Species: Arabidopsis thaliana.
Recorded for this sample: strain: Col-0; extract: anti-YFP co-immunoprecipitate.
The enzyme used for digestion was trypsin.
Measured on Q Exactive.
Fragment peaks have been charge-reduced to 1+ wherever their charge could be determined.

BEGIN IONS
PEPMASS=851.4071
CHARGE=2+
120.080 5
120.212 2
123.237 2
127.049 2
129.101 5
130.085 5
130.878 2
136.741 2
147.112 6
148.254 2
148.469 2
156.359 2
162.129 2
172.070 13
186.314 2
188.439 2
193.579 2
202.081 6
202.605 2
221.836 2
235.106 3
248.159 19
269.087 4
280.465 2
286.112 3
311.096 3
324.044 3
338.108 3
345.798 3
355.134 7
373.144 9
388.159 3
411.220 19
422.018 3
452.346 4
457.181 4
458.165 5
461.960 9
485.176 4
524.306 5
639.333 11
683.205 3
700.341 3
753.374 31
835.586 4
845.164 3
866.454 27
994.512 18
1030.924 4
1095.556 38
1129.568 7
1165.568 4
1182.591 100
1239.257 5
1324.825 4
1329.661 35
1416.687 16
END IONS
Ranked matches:
* GNNSFSTQLNDLYTK (99%)
Molecular formula: C73H112N20O27
Calculated mass: 1700.8006 Da
Explained intensity: 79%
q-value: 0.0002
Source protein: Adenine nucleotide transporter BT1, chloroplastic/mitochondrial (BT1, Q9SUV1)
Location: 61-75
Species: Arabidopsis thaliana
Observed mass: 1700.800 Da
Stretches of unproven order: G1-N2
Peaks accounted for: 120.080 imm. F, 129.101 y1-H2O, 130.085 y1-NH3, 147.112 y1, 172.070 b2, 202.081 internal-NS, 235.106 internal-SF, 248.159 y2, 269.087 b3-NH3, 286.112 b3, 355.134 b4-H2O, 373.144 b4, 411.220 y3, 524.306 y4, 639.333 y5, 700.341 y12-NH3(2+), 753.374 y6, 866.454 y7, 994.512 y8, 1095.556 y9, 1165.568 y10-NH3, 1182.591 y10, 1329.661 y11, 1416.687 y12